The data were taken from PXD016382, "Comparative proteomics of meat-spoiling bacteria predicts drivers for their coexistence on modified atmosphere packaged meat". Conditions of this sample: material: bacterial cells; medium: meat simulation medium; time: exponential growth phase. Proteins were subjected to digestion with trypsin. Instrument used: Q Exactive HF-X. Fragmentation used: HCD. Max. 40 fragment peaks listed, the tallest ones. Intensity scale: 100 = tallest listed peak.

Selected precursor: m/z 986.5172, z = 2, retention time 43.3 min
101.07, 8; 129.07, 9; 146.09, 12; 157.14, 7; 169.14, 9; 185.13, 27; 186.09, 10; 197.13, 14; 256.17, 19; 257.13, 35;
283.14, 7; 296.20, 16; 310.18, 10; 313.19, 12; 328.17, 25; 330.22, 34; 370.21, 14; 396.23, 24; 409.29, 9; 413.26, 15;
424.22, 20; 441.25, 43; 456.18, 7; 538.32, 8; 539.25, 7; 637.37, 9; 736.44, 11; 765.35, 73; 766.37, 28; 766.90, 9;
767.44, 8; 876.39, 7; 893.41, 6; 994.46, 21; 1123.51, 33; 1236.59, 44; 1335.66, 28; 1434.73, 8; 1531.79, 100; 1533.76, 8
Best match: LAAGQPVVIETQPENDYK 0.99
Formula: C87H138N22O30
Calculated mass: 1970.9949 Da
Precursor error: +12.6 ppm
Bond coverage: 13 of 17
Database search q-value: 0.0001
From protein: Aminotransferase (RAK27_17660, A0AAW9K716)
Species: Carnobacterium maltaromaticum
Precursor neutral mass: 1971.020 Da
Order not fixed by the main ion series: L1-A2, P13-E14, N15-D16, Y17-K18
Interpreted peaks:
101.07, 8 [immonium Q]; 129.07, 9 [internal AG]; 146.09, 12 [unknown]; 157.14, 7 [a2+]; 169.14, 9 [internal PV-CO]; 185.13, 27 [b2+]; 186.09, 10 [internal GQ]; 197.13, 14 [internal PV]; 256.17, 19 [b3+]; 257.13, 35 [internal AGQ];
283.14, 7 [internal GQP]; 296.20, 16 [internal PVV]; 310.18, 10 [y2+]; 313.19, 12 [b4+]; 328.17, 25 [internal AAGQ]; 330.22, 34 [unknown]; 370.21, 14 [unknown]; 396.23, 24 [unknown]; 409.29, 9 [internal PVVI]; 413.26, 15 [a5+];
424.22, 20 [b5-NH3+]; 441.25, 43 [b5+]; 456.18, 7 [internal PEND]; 538.32, 8 [unknown]; 539.25, 7 [y4+]; 637.37, 9 [b7+]; 736.44, 11 [b8+]; 765.35, 73 [y6+]; 766.37, 28 [unknown]; 766.90, 9 [unknown];
767.44, 8 [unknown]; 876.39, 7 [y7-NH3+]; 893.41, 6 [y7+]; 994.46, 21 [y8+]; 1123.51, 33 [y9+]; 1236.59, 44 [y10+]; 1335.66, 28 [y11+]; 1434.73, 8 [y12+]; 1531.79, 100 [y13+]; 1533.76, 8 [unknown]